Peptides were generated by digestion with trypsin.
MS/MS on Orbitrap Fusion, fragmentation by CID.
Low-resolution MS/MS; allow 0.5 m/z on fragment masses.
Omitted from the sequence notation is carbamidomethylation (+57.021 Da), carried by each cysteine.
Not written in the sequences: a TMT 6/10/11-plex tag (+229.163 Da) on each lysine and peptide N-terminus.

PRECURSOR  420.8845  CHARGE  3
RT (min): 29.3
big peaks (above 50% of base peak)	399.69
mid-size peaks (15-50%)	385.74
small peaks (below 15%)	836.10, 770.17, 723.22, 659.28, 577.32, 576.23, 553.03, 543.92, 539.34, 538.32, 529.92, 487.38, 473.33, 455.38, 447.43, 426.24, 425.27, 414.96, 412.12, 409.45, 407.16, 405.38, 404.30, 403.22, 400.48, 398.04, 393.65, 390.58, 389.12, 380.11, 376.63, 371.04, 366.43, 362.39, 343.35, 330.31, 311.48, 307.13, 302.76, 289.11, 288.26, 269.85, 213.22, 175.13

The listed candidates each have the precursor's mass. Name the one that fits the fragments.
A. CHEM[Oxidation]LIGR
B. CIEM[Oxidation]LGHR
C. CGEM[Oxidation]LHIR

The answer is C. b and y ion matches: 4 for A, 4 for B and 14 for C.

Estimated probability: 99%
Fragment ions: 399.69 (y(6)-NH3++), 414.96 (precursor-H2O+++), 576.23 (b(3)), 538.32 (y(4)), 288.26 (y(2)), 343.35 (y(5)++), 487.38 (b(6)++), 425.27 (y(3)), 213.22 (y(3)++), 723.22 (b(4)), 175.13 (y(1)), 539.34 (y(4) isotope), 577.32 (b(3) isotope), 426.24 (y(3) isotope)